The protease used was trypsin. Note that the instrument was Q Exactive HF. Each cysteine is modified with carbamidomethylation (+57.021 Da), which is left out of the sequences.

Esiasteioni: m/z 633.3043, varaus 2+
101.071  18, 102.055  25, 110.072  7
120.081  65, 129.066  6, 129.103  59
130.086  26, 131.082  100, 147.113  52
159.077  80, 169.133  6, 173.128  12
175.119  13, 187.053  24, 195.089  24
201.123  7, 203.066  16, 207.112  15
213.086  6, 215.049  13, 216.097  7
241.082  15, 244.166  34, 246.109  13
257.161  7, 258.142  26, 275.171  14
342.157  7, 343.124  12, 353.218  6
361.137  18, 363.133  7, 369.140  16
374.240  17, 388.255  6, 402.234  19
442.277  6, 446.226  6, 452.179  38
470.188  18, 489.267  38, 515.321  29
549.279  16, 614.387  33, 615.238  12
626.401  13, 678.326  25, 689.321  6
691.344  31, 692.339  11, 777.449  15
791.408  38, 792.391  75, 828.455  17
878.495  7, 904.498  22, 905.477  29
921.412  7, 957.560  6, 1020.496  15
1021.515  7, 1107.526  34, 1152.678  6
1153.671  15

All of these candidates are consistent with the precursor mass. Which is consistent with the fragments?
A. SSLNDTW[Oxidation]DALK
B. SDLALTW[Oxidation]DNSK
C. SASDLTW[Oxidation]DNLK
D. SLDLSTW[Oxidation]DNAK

C, i.e. SASDLTW[Oxidation]DNLK.

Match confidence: 90%
Fragment assignments: 131.082: a2, 159.077: b2, 792.391: y6, 129.103: y1-H2O, 147.113: y1, 489.267: y4, 1107.526: y9, 691.344: y5, 905.477: y7, 130.086: y1-NH3, 361.137: b4, 374.240: y3, 1020.496: y8, 246.109: b3, 343.124: b4-H2O